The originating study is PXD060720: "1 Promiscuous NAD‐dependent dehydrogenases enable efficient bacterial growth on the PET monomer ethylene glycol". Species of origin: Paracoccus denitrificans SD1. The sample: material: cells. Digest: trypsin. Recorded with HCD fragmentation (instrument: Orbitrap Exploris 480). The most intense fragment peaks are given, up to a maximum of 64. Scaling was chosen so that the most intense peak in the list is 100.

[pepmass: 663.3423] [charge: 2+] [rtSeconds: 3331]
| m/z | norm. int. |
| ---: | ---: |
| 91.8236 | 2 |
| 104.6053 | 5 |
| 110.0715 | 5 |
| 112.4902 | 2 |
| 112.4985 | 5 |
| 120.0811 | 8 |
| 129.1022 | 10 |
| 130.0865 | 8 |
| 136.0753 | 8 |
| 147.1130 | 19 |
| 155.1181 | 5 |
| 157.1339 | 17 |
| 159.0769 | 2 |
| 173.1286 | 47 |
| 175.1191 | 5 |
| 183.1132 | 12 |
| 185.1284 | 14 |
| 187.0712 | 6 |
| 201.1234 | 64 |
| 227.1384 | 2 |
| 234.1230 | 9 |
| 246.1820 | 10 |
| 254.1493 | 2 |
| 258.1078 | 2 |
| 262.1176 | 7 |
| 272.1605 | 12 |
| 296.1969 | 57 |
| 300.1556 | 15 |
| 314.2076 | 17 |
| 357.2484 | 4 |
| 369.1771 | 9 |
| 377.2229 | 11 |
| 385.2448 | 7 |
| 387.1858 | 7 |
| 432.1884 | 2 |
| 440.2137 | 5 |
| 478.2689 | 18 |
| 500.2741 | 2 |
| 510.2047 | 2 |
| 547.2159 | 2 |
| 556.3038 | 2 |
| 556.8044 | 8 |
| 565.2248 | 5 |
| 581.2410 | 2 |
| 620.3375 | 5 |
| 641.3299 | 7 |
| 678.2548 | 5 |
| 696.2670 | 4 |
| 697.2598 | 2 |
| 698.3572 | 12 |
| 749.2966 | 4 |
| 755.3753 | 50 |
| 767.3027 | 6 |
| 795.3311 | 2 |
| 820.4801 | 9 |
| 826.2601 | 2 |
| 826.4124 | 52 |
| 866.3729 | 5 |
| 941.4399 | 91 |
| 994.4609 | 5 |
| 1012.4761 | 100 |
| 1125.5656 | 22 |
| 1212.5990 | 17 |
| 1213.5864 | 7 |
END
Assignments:
y_1 147.1130
y_2 246.1820
y_3 377.2229
y_4 478.2689
y_5 641.3299
y_6 698.3572
y_7 755.3753
y_8 826.4124
y_9 941.4399
y_10 1012.4761
y_11 1125.5656
y_12 1212.5990
b_2 201.1234
b_3 314.2076
b_4 385.2448
b_5 500.2741
y_1-H2O 129.1022
y_1-NH3 130.0865
y_10-H2O 994.4609
b_2-H2O 183.1132
b_3-H2O 296.1969
a_2 173.1286
a_4 357.2484
internal IA-CO 157.1339
internal AD-CO 159.0769
internal IA 185.1284
internal AD 187.0712
internal SIA-H2O 254.1493
internal ADA 258.1078
internal SIA 272.1605
internal IAD 300.1556
internal SIAD 387.1858
imm Y 136.0753
What it could be:
- LSIADAGGYTMVK (high)
Formula: C58H96N14O19S | Mass error: +0.3 ppm | Explained intensity: 84% | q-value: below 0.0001 | Taxon: Paracoccus denitrificans | Observed mass: 1324.670 Da